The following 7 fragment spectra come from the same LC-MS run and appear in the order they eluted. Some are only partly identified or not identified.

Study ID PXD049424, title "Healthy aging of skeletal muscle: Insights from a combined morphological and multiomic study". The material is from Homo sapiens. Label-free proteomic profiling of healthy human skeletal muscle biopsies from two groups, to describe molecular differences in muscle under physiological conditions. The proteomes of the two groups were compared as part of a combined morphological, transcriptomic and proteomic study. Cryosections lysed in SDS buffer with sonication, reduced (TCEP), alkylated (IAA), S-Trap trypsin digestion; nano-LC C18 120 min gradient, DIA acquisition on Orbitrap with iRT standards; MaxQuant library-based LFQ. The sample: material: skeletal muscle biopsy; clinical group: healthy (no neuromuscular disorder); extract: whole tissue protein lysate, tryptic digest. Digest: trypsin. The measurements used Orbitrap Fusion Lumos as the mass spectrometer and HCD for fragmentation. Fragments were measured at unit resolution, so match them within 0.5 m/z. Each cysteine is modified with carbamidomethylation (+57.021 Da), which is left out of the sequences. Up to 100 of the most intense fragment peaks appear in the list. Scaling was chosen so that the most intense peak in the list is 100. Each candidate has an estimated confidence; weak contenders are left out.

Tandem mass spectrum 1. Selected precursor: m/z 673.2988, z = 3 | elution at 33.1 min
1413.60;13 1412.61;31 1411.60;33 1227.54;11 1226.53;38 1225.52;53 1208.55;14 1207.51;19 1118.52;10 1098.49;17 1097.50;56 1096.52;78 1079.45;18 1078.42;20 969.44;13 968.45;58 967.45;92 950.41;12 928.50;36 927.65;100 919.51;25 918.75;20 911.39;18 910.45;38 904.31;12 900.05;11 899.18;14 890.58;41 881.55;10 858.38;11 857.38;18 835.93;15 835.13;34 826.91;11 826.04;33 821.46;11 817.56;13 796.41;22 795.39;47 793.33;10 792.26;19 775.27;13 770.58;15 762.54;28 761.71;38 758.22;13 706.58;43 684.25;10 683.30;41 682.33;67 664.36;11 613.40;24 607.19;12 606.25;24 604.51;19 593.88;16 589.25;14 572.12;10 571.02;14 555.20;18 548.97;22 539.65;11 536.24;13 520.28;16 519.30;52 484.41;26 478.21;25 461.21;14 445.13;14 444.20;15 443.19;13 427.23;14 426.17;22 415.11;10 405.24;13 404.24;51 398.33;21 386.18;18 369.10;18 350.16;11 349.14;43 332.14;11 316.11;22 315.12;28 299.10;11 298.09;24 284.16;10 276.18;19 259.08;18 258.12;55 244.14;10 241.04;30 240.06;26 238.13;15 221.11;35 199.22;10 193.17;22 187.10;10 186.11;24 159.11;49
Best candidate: YGQEQWEEGDLYDKEK at M+1 - 0.90
Calculated mass: 2015.8749 Da
Source protein: Titin (TTN, Q8WZ42)
Stretches of unproven order: E15-K16
Explained peaks:
* 276.18 = y2
* 404.24 = y3
* 519.30 = y4
* 682.33 = y5
* 795.39 = y6
* 398.33 = y6++
* 910.45 = y7
* 967.45 = y8
* 484.41 = y8++
* 1096.52 = y9
* 548.97 = y9++
* 1225.52 = y10
* 613.40 = y10++
* 1411.60 = y11
* 706.58 = y11++
* 770.58 = y12++
* 835.13 = y13++
* 899.18 = y14++
* 927.65 = y15++
* 221.11 = b2
* 349.14 = b3
* 478.21 = b4
* 606.25 = b5
* 792.26 = b6
* 664.36 = y5-H2O
* 950.41 = y8-NH3
* 332.14 = b3-NH3
* 589.25 = b5-NH3
* 775.27 = b6-NH3
* 904.31 = b7-NH3
* 193.17 = a2
* 461.21 = b4-NH3 or b7++
* 159.11 = imm(W)
* 350.16 = b3 isotope
* 405.24 = y3 isotope
* 520.28 = y4 isotope
* 607.19 = b5 isotope
* 793.33 = b6 isotope
* 796.41 = y6 isotope
* 911.39 = y7 isotope
* 968.45 = y8 isotope
* 1097.50 = y9 isotope
* 1226.53 = y10 isotope
* 1412.61 = y11 isotope

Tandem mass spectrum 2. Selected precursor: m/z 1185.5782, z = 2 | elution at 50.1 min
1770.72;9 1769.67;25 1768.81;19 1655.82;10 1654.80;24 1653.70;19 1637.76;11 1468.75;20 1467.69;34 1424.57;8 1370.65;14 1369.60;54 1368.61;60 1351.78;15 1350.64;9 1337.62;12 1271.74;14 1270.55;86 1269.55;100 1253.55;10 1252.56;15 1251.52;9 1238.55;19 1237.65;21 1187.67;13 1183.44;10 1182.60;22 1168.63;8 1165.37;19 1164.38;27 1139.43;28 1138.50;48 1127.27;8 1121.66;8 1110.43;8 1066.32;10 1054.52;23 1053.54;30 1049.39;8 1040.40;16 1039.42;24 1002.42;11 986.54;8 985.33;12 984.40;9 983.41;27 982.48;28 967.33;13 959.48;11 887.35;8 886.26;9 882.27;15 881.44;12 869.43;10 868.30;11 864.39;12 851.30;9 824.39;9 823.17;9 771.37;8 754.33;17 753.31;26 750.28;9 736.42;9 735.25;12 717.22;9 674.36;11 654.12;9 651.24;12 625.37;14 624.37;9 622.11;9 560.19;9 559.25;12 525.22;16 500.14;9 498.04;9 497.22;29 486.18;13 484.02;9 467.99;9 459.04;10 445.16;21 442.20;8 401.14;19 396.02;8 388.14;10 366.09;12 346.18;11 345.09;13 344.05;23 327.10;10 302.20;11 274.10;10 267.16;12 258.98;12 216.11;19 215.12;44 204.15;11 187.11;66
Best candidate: TIETR[+0.9840]DGEVVSEATQQQHEVL - 0.99
Calculated mass: 2369.1347 Da
Source protein: Desmin (DES, P17661)
Stretches of unproven order: T1-I2, G7-E8, H18-L21
Explained peaks:
* 497.22 = y4
* 625.37 = y5
* 753.31 = y6
* 881.44 = y7
* 982.48 = y8
* 1053.54 = y9
* 1182.60 = y10
* 1269.55 = y11
* 1368.61 = y12
* 1467.69 = y13
* 1653.70 = y15
* 1768.81 = y16
* 215.12 = b2
* 344.05 = b3
* 445.16 = b4
* 717.22 = b6
* 1002.42 = b9
* 864.39 = y7-NH3
* 1251.52 = y11-H2O
* 1252.56 = y11-NH3
* 1350.64 = y12-H2O
* 886.26 = b8-NH3
* 985.33 = b9-NH3
* 187.11 = a2
* 498.04 = y4 isotope
* 1054.52 = y9 isotope
* 1183.44 = y10 isotope
* 1253.55 = y11-NH3 isotope
* 1270.55 = y11 isotope
* 1369.60 = y12 isotope
* 1468.75 = y13 isotope
* 1654.80 = y15 isotope
* 1769.67 = y16 isotope

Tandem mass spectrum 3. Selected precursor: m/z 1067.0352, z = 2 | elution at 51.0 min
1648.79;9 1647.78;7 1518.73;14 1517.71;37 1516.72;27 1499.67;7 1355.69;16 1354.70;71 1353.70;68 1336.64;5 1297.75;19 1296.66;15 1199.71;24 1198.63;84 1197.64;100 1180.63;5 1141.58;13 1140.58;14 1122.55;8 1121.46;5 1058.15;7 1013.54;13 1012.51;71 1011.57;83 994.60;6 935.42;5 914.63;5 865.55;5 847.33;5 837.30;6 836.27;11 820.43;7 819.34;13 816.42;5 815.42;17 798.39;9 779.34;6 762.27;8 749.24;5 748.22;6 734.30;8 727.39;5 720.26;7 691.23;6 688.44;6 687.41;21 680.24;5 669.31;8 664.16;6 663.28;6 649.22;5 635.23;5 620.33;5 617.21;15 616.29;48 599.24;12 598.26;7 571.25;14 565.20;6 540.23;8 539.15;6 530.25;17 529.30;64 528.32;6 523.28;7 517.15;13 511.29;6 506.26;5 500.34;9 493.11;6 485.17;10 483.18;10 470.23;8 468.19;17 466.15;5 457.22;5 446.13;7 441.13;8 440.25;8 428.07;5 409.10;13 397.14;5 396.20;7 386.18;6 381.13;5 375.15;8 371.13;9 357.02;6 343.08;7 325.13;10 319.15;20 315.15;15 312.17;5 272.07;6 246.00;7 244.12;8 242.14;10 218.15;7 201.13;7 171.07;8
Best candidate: VAAENMYGVGEPVQASPITAK at M+1 - 0.70; or VAAEN[+0.9840]MYGVGEPVQASPITAK - 0.05
Deamidation and a 13C precursor both add about 1 Da.
Explained peaks, assuming the first:
* 218.15 = y2
* 319.15 = y3
* 529.30 = y5
* 687.41 = y7
* 815.42 = y8
* 914.63 = y9
* 1011.57 = y10
* 506.26 = y10++
* 1140.58 = y11
* 571.25 = y11++
* 1197.64 = y12
* 1296.66 = y13
* 1353.70 = y14
* 1647.78 = y16
* 171.07 = b2
* 242.14 = b3
* 371.13 = b4
* 485.17 = b5
* 779.34 = b7
* 836.27 = b8
* 935.42 = b9
* 1121.46 = b11
* 201.13 = y2-NH3
* 511.29 = y5-H2O
* 669.31 = y7-H2O
* 798.39 = y8-NH3
* 994.60 = y10-NH3
* 1122.55 = y11-H2O
* 1180.63 = y12-NH3
* 1336.64 = y14-NH3
* 468.19 = b5-NH3
* 598.26 = b6-H2O
* 762.27 = b7-NH3
* 819.34 = b8-NH3
* 343.08 = a4
* 457.22 = a5
* 616.29 = y6 or b6
* 1516.72 = y15 or b15
* 530.25 = y5 isotope
* 688.44 = y7 isotope
* 816.42 = y8 isotope
* 820.43 = b8-NH3 isotope
* 837.30 = b8 isotope
* 1198.63 = y12 isotope
* 1354.70 = y14 isotope

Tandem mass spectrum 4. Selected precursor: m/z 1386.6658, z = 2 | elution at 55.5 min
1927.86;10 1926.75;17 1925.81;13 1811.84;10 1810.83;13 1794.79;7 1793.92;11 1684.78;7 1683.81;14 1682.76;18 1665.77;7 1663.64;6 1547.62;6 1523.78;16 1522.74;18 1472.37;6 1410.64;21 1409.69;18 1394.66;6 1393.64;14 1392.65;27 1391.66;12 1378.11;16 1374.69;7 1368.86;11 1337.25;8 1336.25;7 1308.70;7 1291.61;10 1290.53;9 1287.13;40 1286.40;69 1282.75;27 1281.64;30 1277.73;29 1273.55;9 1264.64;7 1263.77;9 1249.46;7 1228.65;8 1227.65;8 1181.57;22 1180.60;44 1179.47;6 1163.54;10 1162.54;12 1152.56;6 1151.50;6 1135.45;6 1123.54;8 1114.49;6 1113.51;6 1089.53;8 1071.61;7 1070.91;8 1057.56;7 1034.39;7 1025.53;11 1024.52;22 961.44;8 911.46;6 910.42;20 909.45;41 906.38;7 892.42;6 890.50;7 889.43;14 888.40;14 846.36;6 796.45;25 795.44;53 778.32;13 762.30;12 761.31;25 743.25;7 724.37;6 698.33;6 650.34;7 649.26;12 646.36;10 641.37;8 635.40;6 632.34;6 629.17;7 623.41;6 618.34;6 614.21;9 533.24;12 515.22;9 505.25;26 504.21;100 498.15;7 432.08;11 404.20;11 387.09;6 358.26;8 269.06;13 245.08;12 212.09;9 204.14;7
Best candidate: VTPNGYTLDQCIQ[+0.9840]TGVDNPGHPFIK - 0.75; or VTPNGYTLDQCIQTGVDN[+0.9840]PGHPFIK - 0.05; or VTPNGYTLDQCIQTGVDNPGHPFIK at M+1 - 0.05
Source protein: Creatine kinase S-type, mitochondrial (CKMT2, P17540)
Explained peaks, assuming the first:
* 504.21 = y4
* 641.37 = y5
* 698.33 = y6
* 795.44 = y7
* 909.45 = y8
* 1024.52 = y9
* 1123.54 = y10
* 1180.60 = y11
* 1281.64 = y12
* 1410.64 = y13
* 1523.78 = y14
* 1683.81 = y15
* 1811.84 = y16
* 906.38 = y16++
* 1286.40 = y23++
* 1337.25 = y24++
* 632.34 = b6
* 846.36 = b8
* 961.44 = b9
* 1089.53 = b10
* 1249.46 = b11
* 623.41 = y5-H2O
* 778.32 = y7-NH3
* 892.42 = y8-NH3
* 1162.54 = y11-H2O
* 1392.65 = y13-H2O
* 1665.77 = y15-H2O
* 1793.92 = y16-H2O
* 1277.73 = y23-H2O++
* 614.21 = b6-H2O
* 505.25 = y4 isotope
* 796.45 = y7 isotope
* 910.42 = y8 isotope
* 1025.53 = y9 isotope
* 1181.57 = y11 isotope
* 1282.75 = y12 isotope
* 1684.78 = y15 isotope

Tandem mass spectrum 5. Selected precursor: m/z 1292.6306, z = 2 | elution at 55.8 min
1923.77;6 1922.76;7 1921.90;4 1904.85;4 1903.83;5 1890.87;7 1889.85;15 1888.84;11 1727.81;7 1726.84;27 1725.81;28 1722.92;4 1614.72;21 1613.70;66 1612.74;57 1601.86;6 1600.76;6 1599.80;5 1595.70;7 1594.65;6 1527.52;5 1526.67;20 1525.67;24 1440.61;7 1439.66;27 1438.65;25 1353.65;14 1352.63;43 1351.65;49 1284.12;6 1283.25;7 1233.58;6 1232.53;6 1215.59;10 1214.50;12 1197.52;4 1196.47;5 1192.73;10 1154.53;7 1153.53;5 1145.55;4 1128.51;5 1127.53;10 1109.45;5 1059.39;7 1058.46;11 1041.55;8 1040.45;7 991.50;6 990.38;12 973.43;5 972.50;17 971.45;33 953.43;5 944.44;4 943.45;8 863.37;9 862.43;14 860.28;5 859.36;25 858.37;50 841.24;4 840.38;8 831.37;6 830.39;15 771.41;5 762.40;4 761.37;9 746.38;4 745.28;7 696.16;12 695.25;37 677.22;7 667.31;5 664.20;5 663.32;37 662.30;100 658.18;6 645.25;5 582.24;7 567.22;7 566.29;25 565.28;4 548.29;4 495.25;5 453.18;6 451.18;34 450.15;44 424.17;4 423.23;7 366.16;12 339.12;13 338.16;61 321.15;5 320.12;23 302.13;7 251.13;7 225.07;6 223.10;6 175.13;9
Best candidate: LSHIDEYISSSPTYQTVPDFQR at M+1 - 0.99
Calculated mass: 2582.2289 Da
Source protein: AMP deaminase 1 (AMPD1, P23109)
Stretches of unproven order: L1-H3, I4-D5, P12-T13, F20-Q21
Explained peaks:
* 175.13 = y1
* 450.15 = y3
* 565.28 = y4
* 662.30 = y5
* 761.37 = y6
* 862.43 = y7
* 990.38 = y8
* 1153.53 = y9
* 1351.65 = y11
* 1438.65 = y12
* 1525.67 = y13
* 1612.74 = y14
* 1725.81 = y15
* 1888.84 = y16
* 338.16 = b3
* 566.29 = b5
* 695.25 = b6
* 858.37 = b7
* 971.45 = b8
* 1058.46 = b9
* 1145.55 = b10
* 1232.53 = b11
* 1921.90 = b17
* 645.25 = y5-NH3
* 1594.65 = y14-H2O
* 1595.70 = y14-NH3
* 320.12 = b3-H2O
* 677.22 = b6-H2O
* 840.38 = b7-H2O
* 953.43 = b8-H2O
* 1040.45 = b9-H2O
* 1127.53 = b10-H2O
* 1214.50 = b11-H2O
* 1903.83 = b17-H2O
* 423.23 = a4
* 667.31 = a6
* 830.39 = a7
* 943.45 = a8
* 1283.25 = prec-H2O++
* 567.22 = b5 isotope
* 663.32 = y5 isotope
* 696.16 = b6 isotope
* 762.40 = y6 isotope
* 841.24 = b7-H2O isotope
* 859.36 = b7 isotope
* 863.37 = y7 isotope
* 991.50 = y8 isotope
* 1059.39 = b9 isotope
* 1215.59 = b11-H2O isotope
* 1352.63 = y11 isotope
* 1439.66 = y12 isotope
* 1526.67 = y13 isotope
* 1613.70 = y14 isotope
* 1726.84 = y15 isotope
* 1889.85 = y16 isotope

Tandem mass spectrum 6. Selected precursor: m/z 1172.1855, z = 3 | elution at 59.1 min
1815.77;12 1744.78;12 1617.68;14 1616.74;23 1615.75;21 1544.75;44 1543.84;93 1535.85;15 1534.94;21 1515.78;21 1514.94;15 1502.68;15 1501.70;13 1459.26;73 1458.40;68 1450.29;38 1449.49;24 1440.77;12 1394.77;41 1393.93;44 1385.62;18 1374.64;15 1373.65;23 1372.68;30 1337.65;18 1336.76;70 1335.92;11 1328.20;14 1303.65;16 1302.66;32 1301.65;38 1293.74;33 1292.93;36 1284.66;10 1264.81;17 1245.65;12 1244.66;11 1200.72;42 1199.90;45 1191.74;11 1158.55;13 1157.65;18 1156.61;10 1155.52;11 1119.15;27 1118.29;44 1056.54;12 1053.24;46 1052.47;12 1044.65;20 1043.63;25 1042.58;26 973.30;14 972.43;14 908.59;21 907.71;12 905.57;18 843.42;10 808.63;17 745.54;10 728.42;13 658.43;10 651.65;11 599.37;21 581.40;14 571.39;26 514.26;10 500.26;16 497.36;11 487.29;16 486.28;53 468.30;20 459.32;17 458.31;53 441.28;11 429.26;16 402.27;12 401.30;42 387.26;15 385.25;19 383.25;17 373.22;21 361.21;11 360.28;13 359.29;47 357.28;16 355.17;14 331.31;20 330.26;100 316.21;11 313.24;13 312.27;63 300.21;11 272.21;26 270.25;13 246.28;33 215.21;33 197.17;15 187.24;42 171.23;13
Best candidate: LTDVGIEDSGEYMCEAQN[+0.9840]EAGSDHCSSIVIVK - 0.50; or LTDVGIEDSGEYMCEAQ[+0.9840]NEAGSDHCSSIVIVK - 0.40
Positional isomers that this scan does not fully resolve.
Source protein: Titin (TTN, Q8WZ42)
Explained peaks, assuming the first:
* 246.28 = y2
* 359.29 = y3
* 458.31 = y4
* 571.39 = y5
* 658.43 = y6
* 745.54 = y7
* 905.57 = y8
* 1042.58 = y9
* 1157.65 = y10
* 1244.66 = y11
* 1301.65 = y12
* 1372.68 = y13
* 1501.70 = y14
* 1616.74 = y15
* 1744.78 = y16
* 1815.77 = y17
* 908.59 = y17++
* 1053.24 = y19++
* 1118.29 = y20++
* 1199.90 = y21++
* 1264.81 = y22++
* 1292.93 = y23++
* 1336.76 = y24++
* 1393.93 = y25++
* 1458.40 = y26++
* 1543.84 = y28++
* 215.21 = b2
* 330.26 = b3
* 429.26 = b4
* 486.28 = b5
* 599.37 = b6
* 728.42 = b7
* 843.42 = b8
* 441.28 = y4-NH3
* 197.17 = b2-H2O
* 312.27 = b3-H2O
* 468.30 = b5-H2O
* 581.40 = b6-H2O
* 187.24 = a2
* 401.30 = a4
* 360.28 = y3 isotope
* 459.32 = y4 isotope
* 487.29 = b5 isotope
* 1158.55 = y10 isotope
* 1302.66 = y12 isotope
* 1373.65 = y13 isotope
* 1502.68 = y14 isotope
* 1617.68 = y15 isotope

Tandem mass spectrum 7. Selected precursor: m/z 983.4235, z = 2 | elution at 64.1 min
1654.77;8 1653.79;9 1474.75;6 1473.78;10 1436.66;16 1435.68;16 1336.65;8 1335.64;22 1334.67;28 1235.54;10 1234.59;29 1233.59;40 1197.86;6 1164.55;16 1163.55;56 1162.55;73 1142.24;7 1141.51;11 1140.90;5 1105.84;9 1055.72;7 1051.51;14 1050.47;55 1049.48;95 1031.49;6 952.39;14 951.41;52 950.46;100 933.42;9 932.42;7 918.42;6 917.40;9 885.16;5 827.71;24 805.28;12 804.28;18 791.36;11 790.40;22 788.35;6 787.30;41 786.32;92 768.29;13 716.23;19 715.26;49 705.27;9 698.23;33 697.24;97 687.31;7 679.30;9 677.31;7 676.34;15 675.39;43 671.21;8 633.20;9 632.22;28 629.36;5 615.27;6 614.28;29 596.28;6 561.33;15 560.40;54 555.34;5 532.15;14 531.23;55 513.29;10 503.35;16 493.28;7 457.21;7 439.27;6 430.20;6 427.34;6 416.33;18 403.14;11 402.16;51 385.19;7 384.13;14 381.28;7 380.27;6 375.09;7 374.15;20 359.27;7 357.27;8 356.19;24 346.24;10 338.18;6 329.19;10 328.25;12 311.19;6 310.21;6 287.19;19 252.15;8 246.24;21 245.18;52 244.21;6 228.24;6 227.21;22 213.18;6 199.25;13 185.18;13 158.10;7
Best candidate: EDRSASSGAEGDVSSER[+0.9840]EP - 0.35; or EDRSASSGAEGDVSSEREP at M+1 - 0.05
Deamidation and a 13C precursor both add about 1 Da.
Explained peaks, assuming the first:
* 402.16 = y3
* 531.23 = y4
* 705.27 = y6
* 1233.59 = y12
* 790.40 = b8
* 1162.55 = b12
* 1435.68 = b15
* 513.29 = y4-H2O
* 687.31 = y6-H2O
* 384.13 = b3-NH3
* 629.36 = b6-NH3
* 227.21 = y2-H2O or b2-H2O
* 245.18 = y2 or b2
* 403.14 = y3 isotope
* 532.15 = y4 isotope
* 791.36 = b8 isotope
* 1163.55 = b12 isotope
* 1234.59 = y12 isotope
* 1436.66 = b15 isotope